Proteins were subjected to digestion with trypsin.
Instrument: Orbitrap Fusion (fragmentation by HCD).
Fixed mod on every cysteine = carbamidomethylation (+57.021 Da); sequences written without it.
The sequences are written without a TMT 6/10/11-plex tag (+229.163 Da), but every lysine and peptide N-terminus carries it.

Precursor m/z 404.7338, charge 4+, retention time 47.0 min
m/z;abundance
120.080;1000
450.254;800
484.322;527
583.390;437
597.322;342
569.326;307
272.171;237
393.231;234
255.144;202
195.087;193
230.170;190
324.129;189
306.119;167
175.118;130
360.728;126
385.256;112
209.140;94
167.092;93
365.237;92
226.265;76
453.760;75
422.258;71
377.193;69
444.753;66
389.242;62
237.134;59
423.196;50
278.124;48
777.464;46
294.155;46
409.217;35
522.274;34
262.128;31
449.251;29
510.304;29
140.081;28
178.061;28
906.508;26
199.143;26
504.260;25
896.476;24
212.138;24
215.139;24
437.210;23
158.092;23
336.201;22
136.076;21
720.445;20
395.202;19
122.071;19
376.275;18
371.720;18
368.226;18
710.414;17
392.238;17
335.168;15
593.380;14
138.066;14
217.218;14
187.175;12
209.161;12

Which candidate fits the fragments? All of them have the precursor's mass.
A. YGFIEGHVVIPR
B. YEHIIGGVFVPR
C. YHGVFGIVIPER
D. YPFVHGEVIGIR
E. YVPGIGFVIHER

(A)
Matched b and y ions by option: 17 for A, 4 for B, 4 for C, 2 for D and 2 for E.

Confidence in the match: 99%
Interpreted peaks: 120.08 = Imm-F, 136.08 = Imm-Y, 158.09 = y_1-NH3, 167.09 = internal GH-CO, 175.12 = y_1, 195.09 = internal GH, 199.14 = internal VV, 209.14 = internal HV-CO, 230.17 = cleaved tag, 237.13 = internal HV, 255.14 = y_2-NH3, 272.17 = y_2, 294.16 = internal GHV, 306.12 = internal EGH-H2O, 324.13 = internal EGH, 336.20 = internal HVV, 360.73 = y_6²⁺, 365.24 = a_1, 368.23 = y_3-NH3, 385.26 = y_3, 389.24 = y_7²⁺, 393.23 = b_1, 422.26 = a_2, 423.20 = internal EGHV, 437.21 = internal IEGH, 444.75 = y_8-H2O²⁺, 450.25 = b_2, 453.76 = y_8²⁺, 484.32 = y_4, 510.30 = y_9²⁺, 569.33 = a_3, 583.39 = y_5, 597.32 = b_3, 710.41 = b_4, 720.45 = y_6, 777.46 = y_7, 896.48 = b_6, 906.51 = y_8